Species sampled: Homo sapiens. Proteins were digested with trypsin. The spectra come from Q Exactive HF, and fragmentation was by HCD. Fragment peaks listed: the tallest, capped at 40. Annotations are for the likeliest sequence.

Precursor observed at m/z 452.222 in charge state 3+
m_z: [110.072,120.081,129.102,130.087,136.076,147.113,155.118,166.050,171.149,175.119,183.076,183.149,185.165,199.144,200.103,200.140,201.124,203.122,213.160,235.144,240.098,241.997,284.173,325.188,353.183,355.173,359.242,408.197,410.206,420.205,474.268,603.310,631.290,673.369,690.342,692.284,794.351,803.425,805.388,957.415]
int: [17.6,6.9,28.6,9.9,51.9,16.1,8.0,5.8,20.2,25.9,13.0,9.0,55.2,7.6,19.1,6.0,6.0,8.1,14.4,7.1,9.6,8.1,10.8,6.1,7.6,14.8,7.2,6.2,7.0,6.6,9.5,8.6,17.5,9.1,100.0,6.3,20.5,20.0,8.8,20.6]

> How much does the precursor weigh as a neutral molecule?
1353.644 Da, from (m/z − 1.00728) × 3.

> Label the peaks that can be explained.
136.076: imm. Y; 129.102: y1-H2O; 957.415: y7; 794.351: y6; 200.103: b2; 110.072: imm. H; 631.290: y5; 147.113: y1; 183.076: b2-NH3; 284.173: y2; 130.087: y1-NH3

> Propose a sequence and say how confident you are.
AQVVYYSEMHK [very strong]

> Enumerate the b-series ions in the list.
b2.

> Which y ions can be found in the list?
y1, y2, y5, y6 and y7.